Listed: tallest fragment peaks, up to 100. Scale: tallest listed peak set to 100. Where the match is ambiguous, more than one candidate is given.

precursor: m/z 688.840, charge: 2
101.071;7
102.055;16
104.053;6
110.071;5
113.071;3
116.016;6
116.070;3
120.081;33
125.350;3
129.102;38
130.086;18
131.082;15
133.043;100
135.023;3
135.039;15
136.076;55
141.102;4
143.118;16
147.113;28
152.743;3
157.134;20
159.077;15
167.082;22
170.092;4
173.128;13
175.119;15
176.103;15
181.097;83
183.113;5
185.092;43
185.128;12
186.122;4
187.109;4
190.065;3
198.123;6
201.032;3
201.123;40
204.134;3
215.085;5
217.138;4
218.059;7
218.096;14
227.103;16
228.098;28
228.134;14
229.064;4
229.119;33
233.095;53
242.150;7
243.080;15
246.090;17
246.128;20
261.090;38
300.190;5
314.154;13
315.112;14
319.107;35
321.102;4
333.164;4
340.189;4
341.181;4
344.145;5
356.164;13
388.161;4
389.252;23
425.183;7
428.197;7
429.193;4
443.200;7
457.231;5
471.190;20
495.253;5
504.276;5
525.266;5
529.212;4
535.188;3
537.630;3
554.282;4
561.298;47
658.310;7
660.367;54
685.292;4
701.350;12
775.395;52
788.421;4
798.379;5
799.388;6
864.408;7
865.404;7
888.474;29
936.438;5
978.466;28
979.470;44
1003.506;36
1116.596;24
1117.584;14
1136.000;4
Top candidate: EMLDLDVGDTIR [0.99]
Modified residues: none; Theoretical neutral mass: 1375.6653 Da; Matched intensity: 29%; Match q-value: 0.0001; Order not fixed by the main ion series: E1-M2, T10-I11
Peak annotations:
102.055 → a1
104.053 → M immonium
175.119 → y1
233.095 → a2
243.080 → b2-H2O
261.090 → b2
344.145 → internal DLD
356.164 → b3-H2O
389.252 → y3
457.231 → internal LDLD
471.190 → b4-H2O
504.276 → y4
561.298 → y5
660.367 → y6
775.395 → y7
888.474 → y8
1003.506 → y9
1116.596 → y10

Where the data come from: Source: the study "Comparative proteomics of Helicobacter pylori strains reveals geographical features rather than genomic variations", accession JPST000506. Experimental condition: organism: Helicobacter pylori. enzyme=trypsin.